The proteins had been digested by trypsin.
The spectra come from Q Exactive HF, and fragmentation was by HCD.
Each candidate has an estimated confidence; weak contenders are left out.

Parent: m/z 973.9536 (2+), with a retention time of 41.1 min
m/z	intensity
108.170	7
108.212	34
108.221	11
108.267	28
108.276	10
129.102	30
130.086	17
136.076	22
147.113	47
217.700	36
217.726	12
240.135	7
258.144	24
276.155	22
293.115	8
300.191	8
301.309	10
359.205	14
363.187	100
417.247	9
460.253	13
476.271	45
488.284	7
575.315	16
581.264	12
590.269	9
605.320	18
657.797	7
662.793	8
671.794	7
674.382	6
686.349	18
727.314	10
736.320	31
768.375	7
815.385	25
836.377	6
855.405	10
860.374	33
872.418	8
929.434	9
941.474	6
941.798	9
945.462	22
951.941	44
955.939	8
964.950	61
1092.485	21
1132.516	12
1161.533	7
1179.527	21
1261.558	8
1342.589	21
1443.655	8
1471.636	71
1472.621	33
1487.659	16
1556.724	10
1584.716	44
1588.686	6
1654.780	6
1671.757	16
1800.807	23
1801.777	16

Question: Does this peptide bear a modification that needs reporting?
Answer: No reportable modification.

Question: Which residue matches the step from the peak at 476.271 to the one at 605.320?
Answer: Subtraction gives 129.049, which matches the residue mass of glutamate (E) (129.043).

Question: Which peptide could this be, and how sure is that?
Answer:
  TTRTPEEGGYSYEISEK (99%)

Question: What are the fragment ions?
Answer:
129.102: y(1)-H2O
130.086: y(1)-NH3
136.076: Y immonium
147.113: y(1)
258.144: y(2)-H2O
276.155: y(2)
293.115: int YE
359.205: b(3)
363.187: y(3)
460.253: b(4)
476.271: y(4)
581.264: b(11)-H2O++
590.269: b(11)++
605.320: y(5)
662.793: b(12)-H2O++
671.794: b(12)++
686.349: b(6)
727.314: b(13)-H2O++
736.320: b(13)++
768.375: y(6)
815.385: b(7)
836.377: b(15)++
855.405: y(7)
872.418: b(8)
929.434: b(9)
964.950: precursor-H2O++
1092.485: b(10)
1132.516: y(10)
1161.533: b(11)-H2O
1179.527: b(11)
1261.558: y(11)
1342.589: b(12)
1471.636: b(13)
1487.659: y(13)
1556.724: a(14)
1584.716: b(14)
1588.686: y(14)
1671.757: b(15)
1800.807: b(16)

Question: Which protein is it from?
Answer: Microtubule-associated protein 1B (Map1b, P14873), residues 1942 to 1958.

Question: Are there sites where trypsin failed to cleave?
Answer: The peptide has 1, after R3.

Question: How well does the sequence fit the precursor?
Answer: Calc. m/z 973.9525, error +1.1 ppm.

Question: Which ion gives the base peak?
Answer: Assignment for m/z 363.187: y(3), i.e. the last 3 residues (SEK), charge 1+.